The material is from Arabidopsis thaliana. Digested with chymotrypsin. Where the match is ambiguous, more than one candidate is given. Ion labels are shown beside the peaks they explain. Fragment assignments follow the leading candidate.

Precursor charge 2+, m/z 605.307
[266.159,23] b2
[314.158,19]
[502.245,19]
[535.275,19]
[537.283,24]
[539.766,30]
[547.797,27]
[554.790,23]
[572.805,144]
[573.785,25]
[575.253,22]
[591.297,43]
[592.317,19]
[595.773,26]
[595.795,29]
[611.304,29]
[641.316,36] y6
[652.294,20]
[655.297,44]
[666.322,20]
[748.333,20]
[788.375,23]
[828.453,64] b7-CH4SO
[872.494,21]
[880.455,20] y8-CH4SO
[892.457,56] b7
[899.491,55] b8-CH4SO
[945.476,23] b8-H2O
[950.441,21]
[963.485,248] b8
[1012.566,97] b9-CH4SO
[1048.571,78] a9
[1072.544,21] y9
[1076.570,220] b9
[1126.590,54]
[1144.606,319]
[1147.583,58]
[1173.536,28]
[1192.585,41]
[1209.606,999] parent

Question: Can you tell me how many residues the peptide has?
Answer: Its length is 10 residues.

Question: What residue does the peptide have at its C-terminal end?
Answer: It is aspartate (D).

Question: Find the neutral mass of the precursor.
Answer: M = (m/z − 1.00728) × 2 = 1208.599 Da.

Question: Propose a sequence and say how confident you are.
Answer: HKRM(ox)PPEAID
How sure: 0.99

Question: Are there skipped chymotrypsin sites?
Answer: No.

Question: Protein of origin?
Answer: Shaggy-related protein kinase zeta (ASK6, Q39010), residues 322 to 331 (other genes whose proteins hold it: 5).

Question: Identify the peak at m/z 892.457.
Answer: m/z 892.457 corresponds to b7, i.e. the first 7 residues (HKRMPPE), charge 1+.

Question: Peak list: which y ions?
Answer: y6 and y9.